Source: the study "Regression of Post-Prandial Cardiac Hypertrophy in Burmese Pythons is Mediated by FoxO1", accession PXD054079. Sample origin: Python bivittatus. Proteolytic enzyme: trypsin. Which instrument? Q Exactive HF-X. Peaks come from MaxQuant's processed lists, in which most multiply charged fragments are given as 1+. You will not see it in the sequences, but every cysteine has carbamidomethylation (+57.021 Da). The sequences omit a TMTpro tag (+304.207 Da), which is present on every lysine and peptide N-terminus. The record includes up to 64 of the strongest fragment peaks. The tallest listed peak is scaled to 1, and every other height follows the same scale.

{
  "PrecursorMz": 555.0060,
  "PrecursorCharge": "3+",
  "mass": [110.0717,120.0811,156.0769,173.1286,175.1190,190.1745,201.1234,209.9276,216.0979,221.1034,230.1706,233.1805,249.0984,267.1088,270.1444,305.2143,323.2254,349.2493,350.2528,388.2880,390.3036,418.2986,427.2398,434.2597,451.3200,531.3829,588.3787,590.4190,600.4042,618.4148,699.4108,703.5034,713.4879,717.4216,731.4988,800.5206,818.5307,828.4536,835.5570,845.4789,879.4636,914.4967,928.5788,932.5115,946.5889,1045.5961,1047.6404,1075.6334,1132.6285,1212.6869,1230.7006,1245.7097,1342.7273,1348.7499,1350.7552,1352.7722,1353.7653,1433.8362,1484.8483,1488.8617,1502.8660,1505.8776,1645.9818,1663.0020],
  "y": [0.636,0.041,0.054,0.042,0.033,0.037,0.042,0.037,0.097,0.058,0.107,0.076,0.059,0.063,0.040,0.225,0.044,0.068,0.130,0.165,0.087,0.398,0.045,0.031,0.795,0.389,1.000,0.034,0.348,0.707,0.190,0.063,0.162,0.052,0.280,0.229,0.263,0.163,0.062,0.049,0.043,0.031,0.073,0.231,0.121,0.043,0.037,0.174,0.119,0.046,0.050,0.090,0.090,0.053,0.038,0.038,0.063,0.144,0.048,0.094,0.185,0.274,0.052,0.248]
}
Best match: LLSLSQEHK - 0.99
Mods: only the fixed ones; Formula: C62[13C]14H129N15[15N]4O21; Error: +0.0 ppm; Matched intensity: 78%; Bonds covered: 8 of 8; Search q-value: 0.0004; From protein: Myomesin-1-like (LOC103061972, A0A9F2QWU4); Species: Python bivittatus; Neutral mass: 1661.996 Da; Order taken from the database: none
Peak annotations: imm(H) at 110.0717 | LS-CO internal at 173.1286 | LS internal at 201.1234 | SQ internal at 216.0979 | EH-H2O internal at 249.0984 | EH internal at 267.1088 | whole tag at 305.2143 | a1+ at 390.3036 | b1+ at 418.2986 | y1+ at 451.3200 | b2+ at 531.3829 | y2+ at 588.3787 | a3+ at 590.4190 | b3-H2O+ at 600.4042 | b3+ at 618.4148 | y3-H2O+ at 699.4108 | a4+ at 703.5034 | b4-H2O+ at 713.4879 | y3+ at 717.4216 | b4+ at 731.4988 | b5-H2O+ at 800.5206 | b5+ at 818.5307 | y4-NH3+ at 828.4536 | y4+ at 845.4789 | y5-H2O+ at 914.4967 | b6-H2O+ at 928.5788 | y5+ at 932.5115 | b6+ at 946.5889 | y6+ at 1045.5961 | a7+ at 1047.6404 | b7+ at 1075.6334 | y7+ at 1132.6285 | b8+ at 1212.6869 | y8+ at 1245.7097 | prec+ at 1663.0020